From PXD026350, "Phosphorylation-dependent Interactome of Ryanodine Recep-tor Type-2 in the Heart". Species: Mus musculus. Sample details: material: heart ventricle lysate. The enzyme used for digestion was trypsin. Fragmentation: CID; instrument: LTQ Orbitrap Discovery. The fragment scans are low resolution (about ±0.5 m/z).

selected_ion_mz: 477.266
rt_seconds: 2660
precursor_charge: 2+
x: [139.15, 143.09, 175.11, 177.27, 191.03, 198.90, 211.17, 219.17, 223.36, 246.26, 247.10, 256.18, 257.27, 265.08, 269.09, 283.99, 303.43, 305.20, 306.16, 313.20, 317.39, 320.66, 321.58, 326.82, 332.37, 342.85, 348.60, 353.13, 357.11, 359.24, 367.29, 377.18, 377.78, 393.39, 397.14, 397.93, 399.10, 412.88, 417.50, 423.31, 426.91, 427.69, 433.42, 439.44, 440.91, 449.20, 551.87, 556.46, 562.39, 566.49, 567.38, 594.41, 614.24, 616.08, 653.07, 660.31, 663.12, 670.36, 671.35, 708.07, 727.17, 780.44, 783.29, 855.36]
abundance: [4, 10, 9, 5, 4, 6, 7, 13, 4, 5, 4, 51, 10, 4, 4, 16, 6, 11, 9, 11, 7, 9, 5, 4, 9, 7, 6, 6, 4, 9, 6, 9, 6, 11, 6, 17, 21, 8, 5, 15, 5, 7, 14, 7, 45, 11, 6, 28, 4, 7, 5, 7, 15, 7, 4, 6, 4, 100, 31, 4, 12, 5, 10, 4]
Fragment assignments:
- 175.11: y1+
- 246.26: y2+
- 393.39: y3+
- 556.46: y4+
- 670.36: y5+
- 783.29: y6+
- 283.99: b2+
- 143.09: a1+
- 256.18: a2+
- 671.35: y5+ M+1
Ranking:
  [Carbamidomethyl]-LLNYFAR - 0.85
Calculated monoisotopic mass: 952.5131 Da
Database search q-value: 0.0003
From protein: Ryanodine receptor 2 (Ryr2, E9Q401)
Organism: Mus musculus
Measured neutral mass: 952.517 Da